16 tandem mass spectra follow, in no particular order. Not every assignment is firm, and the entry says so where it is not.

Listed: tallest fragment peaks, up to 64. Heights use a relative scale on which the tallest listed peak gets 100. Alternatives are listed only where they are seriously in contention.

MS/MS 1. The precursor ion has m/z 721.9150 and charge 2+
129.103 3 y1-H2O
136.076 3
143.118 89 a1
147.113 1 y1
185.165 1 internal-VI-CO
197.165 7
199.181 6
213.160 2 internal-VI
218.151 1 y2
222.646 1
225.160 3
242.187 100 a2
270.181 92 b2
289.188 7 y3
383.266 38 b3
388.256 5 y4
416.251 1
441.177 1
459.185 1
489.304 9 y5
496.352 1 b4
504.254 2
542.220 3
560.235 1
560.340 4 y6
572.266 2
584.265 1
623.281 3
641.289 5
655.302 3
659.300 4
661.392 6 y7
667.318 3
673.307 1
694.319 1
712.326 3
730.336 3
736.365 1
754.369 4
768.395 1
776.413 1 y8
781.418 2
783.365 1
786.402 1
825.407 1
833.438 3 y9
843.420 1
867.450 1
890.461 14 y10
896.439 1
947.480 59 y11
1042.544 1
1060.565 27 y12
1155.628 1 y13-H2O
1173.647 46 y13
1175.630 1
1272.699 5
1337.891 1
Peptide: (cam)-IVIIGGGDTATVAAK (0.70); or none of these (0.30)

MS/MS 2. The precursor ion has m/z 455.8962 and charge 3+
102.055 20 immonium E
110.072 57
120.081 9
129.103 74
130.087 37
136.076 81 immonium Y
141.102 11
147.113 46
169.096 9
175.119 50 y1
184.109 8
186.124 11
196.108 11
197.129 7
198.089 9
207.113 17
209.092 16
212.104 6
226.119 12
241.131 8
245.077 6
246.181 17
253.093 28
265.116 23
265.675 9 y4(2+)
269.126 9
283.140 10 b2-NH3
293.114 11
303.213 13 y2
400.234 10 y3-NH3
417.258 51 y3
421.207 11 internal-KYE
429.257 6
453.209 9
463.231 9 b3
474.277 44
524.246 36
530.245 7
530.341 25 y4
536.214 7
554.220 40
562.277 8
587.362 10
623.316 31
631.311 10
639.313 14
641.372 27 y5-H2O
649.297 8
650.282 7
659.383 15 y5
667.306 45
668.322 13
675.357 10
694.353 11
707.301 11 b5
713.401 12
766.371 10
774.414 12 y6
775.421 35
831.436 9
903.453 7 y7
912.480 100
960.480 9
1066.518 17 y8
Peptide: (cam)-NKYEDEINKR (0.60); or NK(cam)YEDEINKR (0.10); or none of these (0.30)
The fragments leave the site open.

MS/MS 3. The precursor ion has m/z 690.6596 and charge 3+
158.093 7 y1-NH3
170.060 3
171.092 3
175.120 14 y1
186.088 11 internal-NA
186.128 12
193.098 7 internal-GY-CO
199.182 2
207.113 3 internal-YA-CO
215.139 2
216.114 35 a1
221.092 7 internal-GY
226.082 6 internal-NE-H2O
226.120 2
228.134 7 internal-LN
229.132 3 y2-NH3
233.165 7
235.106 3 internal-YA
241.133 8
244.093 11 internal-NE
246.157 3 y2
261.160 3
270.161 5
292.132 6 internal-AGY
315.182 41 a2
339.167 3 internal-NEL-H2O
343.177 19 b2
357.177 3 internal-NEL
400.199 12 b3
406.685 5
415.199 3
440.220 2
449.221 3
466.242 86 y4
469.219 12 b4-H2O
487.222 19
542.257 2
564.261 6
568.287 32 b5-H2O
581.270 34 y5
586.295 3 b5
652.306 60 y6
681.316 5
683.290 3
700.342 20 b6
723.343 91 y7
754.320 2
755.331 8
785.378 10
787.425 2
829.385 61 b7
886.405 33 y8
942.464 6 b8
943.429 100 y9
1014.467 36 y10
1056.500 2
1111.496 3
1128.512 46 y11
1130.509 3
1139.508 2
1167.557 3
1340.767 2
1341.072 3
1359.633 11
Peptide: (cam)-WVGSVNELNAGYAADGYAR (0.70); or none of these (0.30)

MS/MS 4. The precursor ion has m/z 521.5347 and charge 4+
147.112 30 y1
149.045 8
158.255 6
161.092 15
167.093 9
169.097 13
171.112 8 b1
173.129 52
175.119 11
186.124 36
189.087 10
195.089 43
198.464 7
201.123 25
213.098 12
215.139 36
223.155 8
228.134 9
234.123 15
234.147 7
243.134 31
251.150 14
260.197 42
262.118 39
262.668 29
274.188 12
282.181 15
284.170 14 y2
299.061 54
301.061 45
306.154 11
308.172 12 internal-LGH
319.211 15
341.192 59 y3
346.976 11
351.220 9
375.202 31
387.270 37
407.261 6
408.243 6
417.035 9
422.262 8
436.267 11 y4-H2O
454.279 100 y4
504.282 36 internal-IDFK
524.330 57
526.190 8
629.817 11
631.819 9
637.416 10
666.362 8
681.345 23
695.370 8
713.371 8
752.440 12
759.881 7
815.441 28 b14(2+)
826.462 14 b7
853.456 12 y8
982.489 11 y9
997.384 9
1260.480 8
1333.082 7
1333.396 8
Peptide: (cam)-IELKGIDFKEDGNILGHK (0.15); or IELK(cam)GIDFKEDGNILGHK (0.10); or IELKGID(cam)FKEDGNILGHK (0.05); or none of these (0.70)
The fragments leave the site open.

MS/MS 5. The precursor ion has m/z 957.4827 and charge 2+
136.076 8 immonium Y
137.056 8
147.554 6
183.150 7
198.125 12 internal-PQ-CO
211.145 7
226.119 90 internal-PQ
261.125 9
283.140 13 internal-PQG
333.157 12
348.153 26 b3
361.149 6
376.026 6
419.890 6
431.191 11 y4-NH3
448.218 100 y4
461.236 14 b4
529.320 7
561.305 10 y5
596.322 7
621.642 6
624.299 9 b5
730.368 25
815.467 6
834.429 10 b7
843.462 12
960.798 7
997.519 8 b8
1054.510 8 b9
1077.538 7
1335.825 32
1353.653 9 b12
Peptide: SPYIYPLYGLGELPQGF (0.99)
Monoisotopic mass: 1912.9611 Da
Backbone bonds with an ion: 8 of 16
Species: Verticillium dahliae
Residues the ladder does not order: S1-Y3, P6-L7, L10-E12, P14-F17

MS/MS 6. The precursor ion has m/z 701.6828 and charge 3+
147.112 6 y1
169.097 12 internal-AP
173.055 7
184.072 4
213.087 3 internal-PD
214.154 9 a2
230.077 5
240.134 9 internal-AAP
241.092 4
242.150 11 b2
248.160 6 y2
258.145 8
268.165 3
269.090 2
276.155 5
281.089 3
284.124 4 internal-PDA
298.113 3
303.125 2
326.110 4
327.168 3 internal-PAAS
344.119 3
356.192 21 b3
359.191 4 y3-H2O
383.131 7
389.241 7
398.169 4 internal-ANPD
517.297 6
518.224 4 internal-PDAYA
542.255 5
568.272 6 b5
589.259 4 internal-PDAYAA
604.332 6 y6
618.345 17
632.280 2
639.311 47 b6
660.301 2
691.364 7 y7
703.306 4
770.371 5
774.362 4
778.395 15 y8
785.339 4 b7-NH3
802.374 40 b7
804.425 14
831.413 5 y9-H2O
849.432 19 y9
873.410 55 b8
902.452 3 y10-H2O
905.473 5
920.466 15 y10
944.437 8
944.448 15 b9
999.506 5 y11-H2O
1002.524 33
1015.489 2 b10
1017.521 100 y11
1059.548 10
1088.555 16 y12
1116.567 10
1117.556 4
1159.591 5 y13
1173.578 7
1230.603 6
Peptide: (cam)-IANPDAYAAAAPAASSGAVETK (0.75); or none of these (0.25)

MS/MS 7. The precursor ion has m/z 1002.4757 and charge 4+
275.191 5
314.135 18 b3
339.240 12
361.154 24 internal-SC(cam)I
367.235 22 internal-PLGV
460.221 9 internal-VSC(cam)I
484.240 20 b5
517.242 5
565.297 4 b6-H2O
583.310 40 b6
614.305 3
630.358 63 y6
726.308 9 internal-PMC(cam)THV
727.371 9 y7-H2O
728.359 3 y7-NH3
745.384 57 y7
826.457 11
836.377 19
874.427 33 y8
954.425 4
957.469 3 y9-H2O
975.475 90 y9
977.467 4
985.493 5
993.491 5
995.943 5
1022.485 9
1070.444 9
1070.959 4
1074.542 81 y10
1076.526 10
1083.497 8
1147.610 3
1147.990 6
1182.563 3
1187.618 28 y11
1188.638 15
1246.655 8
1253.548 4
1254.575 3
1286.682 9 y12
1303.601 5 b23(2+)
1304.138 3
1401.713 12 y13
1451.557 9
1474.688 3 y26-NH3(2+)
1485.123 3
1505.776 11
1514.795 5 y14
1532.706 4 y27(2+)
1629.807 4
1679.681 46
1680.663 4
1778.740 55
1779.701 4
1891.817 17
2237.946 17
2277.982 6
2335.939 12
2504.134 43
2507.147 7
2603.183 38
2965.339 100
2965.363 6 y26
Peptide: TDPLGVSC(cam)IVPMC(cam)THVDQTEHDLDVIVTEN(deam)GLADVR (0.90)
Monoisotopic mass: 4005.8758 Da
Backbone bonds with an ion: 14 of 35
Species: Verticillium dahliae
Residues the ladder does not order: T1-P3, L4-G5, S7-I9, P11-D22, G31-R36

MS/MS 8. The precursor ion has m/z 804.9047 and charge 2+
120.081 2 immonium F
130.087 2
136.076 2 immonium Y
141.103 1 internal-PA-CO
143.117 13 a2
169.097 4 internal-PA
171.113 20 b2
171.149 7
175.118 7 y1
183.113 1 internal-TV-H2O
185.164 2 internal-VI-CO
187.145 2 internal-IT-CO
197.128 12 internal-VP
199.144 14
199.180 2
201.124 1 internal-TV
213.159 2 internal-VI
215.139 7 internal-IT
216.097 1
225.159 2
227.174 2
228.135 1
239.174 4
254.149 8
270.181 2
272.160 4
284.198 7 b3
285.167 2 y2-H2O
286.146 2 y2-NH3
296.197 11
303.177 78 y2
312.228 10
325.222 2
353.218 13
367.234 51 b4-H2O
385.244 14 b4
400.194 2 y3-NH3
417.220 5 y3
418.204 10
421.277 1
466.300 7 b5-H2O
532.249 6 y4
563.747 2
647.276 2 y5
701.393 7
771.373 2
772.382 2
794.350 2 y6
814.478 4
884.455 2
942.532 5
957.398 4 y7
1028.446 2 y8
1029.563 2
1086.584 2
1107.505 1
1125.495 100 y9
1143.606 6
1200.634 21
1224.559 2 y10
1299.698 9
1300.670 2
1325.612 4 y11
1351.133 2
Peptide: AVITVPAYFN(deam)DNQR (0.55); or AVITVPAYFNDN(deam)QR (0.40)
The fragments leave the site open.

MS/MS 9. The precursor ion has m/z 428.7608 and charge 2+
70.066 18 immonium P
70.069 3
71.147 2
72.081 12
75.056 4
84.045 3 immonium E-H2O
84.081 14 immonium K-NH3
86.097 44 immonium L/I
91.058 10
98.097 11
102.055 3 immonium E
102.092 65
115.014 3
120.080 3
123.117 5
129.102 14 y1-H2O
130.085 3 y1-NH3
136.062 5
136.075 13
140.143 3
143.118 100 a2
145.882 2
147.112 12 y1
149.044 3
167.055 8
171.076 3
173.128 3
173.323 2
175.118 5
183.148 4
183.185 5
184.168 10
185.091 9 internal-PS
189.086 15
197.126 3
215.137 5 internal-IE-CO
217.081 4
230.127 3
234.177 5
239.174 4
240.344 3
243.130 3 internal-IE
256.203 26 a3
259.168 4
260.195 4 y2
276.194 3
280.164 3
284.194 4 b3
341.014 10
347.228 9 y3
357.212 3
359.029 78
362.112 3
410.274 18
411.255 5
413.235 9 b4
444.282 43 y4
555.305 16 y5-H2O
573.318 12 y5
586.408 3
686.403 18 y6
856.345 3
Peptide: GIIEPSLK (0.99)
Monoisotopic mass: 855.5066 Da
Backbone bonds with an ion: 6 of 7
Species: Verticillium dahliae
Residues the ladder does not order: G1-I2

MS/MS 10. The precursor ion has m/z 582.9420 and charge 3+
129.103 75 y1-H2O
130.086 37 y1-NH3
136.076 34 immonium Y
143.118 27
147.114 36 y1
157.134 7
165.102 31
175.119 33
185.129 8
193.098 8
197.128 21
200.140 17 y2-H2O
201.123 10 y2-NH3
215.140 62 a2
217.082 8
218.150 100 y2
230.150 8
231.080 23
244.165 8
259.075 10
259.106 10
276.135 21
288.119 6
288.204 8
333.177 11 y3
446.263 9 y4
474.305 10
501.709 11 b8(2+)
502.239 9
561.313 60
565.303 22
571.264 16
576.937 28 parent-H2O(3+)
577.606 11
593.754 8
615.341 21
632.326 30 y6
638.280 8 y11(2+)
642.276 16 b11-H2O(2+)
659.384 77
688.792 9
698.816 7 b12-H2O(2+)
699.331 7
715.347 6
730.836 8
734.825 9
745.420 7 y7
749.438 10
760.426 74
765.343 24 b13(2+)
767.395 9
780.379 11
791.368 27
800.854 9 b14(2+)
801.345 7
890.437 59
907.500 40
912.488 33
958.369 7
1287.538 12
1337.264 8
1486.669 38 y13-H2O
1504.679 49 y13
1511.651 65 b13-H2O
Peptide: ELTKEEAYIADLDAK with a calcium ion in place of two protons (+37.947 Da) (unlocalised) (0.90)

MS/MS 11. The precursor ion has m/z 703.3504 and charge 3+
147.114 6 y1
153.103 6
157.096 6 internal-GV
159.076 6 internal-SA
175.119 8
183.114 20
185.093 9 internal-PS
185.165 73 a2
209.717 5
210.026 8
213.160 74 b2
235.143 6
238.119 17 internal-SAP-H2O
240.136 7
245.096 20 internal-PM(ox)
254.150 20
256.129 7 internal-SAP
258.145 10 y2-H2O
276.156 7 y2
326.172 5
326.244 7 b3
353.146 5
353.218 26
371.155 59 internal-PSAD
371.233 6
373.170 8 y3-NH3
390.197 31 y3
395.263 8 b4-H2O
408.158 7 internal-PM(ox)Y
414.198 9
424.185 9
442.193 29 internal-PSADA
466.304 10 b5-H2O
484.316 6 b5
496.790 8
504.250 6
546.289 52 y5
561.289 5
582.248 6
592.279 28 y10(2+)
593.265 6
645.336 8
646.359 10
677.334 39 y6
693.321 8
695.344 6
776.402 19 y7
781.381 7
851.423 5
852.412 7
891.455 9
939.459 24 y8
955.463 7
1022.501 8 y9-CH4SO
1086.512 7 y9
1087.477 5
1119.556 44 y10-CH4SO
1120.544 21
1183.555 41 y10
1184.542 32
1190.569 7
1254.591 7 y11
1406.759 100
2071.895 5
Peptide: VIISAPSADAPM(ox)YVMGVNEK (0.99)
Monoisotopic mass: 2107.0330 Da
Backbone bonds with an ion: 13 of 19
Residues the ladder does not order: V1-I2, S4-A5, P6-D9, G16-V17

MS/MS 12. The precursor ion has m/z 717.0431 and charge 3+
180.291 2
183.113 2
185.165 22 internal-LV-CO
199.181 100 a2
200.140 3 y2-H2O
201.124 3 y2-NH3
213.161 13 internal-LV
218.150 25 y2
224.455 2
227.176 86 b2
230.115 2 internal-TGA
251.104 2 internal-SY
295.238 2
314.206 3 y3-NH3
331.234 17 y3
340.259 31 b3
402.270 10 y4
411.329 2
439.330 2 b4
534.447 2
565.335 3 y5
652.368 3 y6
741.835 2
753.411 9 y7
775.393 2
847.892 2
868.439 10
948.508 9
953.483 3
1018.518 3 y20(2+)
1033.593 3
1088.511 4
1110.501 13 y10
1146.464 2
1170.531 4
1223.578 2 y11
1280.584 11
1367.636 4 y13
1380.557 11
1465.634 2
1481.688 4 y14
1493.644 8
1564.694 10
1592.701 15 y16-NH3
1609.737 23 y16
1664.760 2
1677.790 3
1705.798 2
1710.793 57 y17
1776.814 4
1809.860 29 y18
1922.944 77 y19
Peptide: IILVTGANSGIGYDTSYALAK + a sodium ion in place of a proton (+21.982 Da) (site open) (0.90)
Species: Verticillium dahliae

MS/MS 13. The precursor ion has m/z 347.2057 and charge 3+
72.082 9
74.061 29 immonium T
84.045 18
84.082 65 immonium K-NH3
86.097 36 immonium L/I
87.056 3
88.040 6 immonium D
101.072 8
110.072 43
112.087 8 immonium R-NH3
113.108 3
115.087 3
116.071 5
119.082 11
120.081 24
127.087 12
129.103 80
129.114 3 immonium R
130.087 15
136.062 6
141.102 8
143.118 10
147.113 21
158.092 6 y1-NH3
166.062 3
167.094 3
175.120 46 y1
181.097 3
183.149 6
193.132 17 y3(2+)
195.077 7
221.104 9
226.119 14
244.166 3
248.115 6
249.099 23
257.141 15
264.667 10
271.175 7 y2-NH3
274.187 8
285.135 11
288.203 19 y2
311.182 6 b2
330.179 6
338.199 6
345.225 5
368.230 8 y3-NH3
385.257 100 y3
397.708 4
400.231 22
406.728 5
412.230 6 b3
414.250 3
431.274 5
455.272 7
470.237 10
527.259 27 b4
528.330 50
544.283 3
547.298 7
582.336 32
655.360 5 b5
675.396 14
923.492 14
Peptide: (cam)-RPTDKPLR (0.70); or none of these (0.30)

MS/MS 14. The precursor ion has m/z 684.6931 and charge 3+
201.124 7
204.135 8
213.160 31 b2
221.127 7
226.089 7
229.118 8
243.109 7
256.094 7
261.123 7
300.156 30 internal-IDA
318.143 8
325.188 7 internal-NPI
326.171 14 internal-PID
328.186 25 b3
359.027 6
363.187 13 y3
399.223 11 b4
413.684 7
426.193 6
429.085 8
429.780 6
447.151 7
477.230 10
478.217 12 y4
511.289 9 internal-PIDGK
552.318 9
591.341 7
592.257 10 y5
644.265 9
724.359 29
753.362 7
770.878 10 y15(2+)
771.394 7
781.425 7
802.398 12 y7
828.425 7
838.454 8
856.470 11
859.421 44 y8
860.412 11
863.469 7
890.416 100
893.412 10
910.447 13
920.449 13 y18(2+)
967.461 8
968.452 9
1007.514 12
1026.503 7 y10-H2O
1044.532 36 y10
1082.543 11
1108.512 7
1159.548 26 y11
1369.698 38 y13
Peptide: VIDALGNPIDGKGPLNN(deam)SEK (0.60); or VIDALGNPIDGKGPLN(deam)NSEK (0.40)
The fragments leave the site open.
Species: Verticillium dahliae

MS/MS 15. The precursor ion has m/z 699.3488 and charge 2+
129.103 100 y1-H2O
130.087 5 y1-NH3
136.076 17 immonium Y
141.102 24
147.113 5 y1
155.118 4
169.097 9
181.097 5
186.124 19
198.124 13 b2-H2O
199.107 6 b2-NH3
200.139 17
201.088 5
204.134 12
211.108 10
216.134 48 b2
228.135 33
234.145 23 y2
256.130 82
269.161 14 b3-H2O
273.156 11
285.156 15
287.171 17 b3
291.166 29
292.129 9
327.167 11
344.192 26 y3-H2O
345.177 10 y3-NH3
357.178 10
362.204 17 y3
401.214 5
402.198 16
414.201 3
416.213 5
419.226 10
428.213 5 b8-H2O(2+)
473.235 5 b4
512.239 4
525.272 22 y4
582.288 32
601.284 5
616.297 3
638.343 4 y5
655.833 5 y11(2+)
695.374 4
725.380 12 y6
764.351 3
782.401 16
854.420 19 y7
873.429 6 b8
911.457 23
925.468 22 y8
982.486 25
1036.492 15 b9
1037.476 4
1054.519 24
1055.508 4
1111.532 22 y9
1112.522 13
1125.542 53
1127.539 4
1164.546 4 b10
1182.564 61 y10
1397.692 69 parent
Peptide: SKAE(cam)AESLYQSK (0.25); or SKAEAE(cam)SLYQSK (0.20); or none of these (0.55)
The fragments leave the site open.

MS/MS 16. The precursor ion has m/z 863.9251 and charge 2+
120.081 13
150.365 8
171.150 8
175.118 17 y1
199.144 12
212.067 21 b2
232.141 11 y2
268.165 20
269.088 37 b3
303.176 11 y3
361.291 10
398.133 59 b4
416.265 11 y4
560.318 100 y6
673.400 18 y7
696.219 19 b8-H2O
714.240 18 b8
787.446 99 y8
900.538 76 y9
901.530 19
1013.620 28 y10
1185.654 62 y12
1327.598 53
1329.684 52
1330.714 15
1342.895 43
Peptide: N(-nh3)NGEGSGDIINIGSIAGR (0.35); or NN(-nh3)GEGSGDIINIGSIAGR (0.35); or none of these (0.30)
The fragments leave the site open.

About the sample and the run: Sample source (organism): Verticillium dahliae JR2. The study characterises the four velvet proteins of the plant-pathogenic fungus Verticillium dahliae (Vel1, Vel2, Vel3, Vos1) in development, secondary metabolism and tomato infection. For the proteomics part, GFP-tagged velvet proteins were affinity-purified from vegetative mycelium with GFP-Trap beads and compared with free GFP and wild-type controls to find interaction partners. The proteins underwent trypsin digestion. Run on Q Exactive HF. Where isotope peaks gave a fragment's charge, it was converted to its singly charged m/z.